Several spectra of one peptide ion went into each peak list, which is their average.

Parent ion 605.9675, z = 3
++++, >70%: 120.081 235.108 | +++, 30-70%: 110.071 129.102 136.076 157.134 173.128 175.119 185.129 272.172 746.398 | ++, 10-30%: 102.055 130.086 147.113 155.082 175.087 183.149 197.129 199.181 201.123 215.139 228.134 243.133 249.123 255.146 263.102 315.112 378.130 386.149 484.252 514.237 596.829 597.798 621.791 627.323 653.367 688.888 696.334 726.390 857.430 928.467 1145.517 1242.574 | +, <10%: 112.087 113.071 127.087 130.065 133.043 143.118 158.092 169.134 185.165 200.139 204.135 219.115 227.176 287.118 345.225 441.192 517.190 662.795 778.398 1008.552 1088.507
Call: ALLEFPGC[Carbamidomethyl]AMVISHDR
Match probability: 0.99
Formula: C79H126N22O23S2
Monoisotopic mass: 1814.8808 Da
Intensity explained: 43%
Bonds covered: 10 of 15
Protein match: Energy-dependent translational throttle protein EttA (ettA, P0A9W3)
Protein's organism: Escherichia coli
Order taken from the database: A1-L2, L3-F5, S13-D15
Peak labels: 175.119 = y1 | 514.237 = y4 | 627.323 = y5 | 726.390 = y6 | 857.430 = y7 | 928.467 = y8 | 1088.507 = y9 | 1145.517 = y10 | 1242.574 = y11 | 621.791 = y11 2+ | 185.129 = b2 | 158.092 = y1-NH3 | 653.367 = b6-H2O | 157.134 = a2 | 315.112 = int(PGC[Carbamidomethyl]) | 386.149 = int(PGC[Carbamidomethyl]A) | 517.190 = int(PGC[Carbamidomethyl]AM) | 102.055 = imm E | 110.071 = imm H | 112.087 = imm R-NH3 | 120.081 = imm F | 133.043 = imm C(cam)

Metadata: In terms of species, the sample is from Escherichia coli. Fragmentation type: HCD.